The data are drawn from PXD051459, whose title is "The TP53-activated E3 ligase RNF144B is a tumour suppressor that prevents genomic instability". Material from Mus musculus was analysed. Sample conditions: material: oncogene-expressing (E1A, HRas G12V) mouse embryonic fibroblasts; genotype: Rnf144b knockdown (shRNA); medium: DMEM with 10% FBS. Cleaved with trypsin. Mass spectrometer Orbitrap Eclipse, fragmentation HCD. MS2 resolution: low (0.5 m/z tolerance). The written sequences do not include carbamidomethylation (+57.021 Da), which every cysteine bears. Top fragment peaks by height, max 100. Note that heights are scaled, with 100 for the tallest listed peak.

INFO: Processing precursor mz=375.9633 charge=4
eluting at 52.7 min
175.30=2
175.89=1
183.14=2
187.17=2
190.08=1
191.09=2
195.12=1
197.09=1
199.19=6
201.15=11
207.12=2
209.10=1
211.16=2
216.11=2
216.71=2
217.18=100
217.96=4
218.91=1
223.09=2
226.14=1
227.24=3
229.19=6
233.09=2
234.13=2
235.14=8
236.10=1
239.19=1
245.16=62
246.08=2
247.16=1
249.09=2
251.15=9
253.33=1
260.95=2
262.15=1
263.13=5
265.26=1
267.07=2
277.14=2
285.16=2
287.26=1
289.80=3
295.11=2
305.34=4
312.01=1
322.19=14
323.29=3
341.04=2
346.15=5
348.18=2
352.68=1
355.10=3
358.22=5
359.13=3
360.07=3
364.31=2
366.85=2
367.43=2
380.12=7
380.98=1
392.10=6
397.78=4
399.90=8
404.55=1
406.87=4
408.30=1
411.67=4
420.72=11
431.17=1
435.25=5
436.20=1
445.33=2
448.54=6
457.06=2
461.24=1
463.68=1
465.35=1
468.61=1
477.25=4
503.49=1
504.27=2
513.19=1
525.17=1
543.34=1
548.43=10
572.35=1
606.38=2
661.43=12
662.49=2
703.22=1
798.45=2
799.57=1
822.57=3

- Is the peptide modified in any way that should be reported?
  None.

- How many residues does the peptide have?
  Length: 12 residues.

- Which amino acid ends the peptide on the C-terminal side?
  The residue is arginine (R).

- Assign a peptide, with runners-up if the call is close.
  IHEPEPHILLFR
Assignment confidence: 99%

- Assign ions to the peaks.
  251.15 b2, 322.19 y2, 380.12 b3, 380.98 b3 iso1, 399.90 y6²⁺, 420.72 b7²⁺, 435.25 y3, 436.20 y3 iso1, 548.43 y4, 661.43 y5, 662.49 y5 iso1, 798.45 y6, 799.57 y6 iso1

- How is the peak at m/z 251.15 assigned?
  The peak at m/z 251.15 is assigned to b2, which represents the first 2 residues (IH), charge 1+.